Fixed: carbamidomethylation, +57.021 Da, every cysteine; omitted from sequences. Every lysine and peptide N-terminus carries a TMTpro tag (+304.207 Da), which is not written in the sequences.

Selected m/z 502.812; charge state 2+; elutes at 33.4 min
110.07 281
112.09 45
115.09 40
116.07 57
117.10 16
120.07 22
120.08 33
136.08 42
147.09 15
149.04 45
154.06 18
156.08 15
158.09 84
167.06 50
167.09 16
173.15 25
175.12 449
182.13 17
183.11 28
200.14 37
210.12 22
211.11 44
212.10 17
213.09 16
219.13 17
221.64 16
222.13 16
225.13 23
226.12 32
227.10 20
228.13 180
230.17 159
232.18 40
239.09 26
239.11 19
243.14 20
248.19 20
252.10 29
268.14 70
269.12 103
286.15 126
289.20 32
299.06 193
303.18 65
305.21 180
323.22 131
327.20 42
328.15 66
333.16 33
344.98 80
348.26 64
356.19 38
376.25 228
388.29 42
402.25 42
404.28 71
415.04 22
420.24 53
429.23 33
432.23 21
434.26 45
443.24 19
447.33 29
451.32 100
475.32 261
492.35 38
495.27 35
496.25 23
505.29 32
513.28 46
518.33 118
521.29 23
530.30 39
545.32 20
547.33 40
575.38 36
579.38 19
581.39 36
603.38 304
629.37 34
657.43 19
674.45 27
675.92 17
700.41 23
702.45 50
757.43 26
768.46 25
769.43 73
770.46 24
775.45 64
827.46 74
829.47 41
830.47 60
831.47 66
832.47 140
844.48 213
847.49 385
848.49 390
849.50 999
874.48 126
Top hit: AINVAGR
Confidence: 65%
Could also be: anything else (35%)
What each peak is: 112.09 -> imm R-NH3; 158.09 -> y1-NH3+; 175.12 -> y1+; 286.15 -> y3-NH3+; 303.18 -> y3+; 305.21 -> whole tag; 348.26 -> a1+; 376.25 -> b1+; 402.25 -> y4+; 575.38 -> a3+; 603.38 -> b3+; 629.37 -> y6+; 674.45 -> a4+; 702.45 -> b4+

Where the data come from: The sample is from Mus musculus. Sample details: material: chondrocytes; extract: total protein (unenriched); fraction: 01. Digested with trypsin. The mass spectrometer used for acquisition was Orbitrap Fusion Lumos.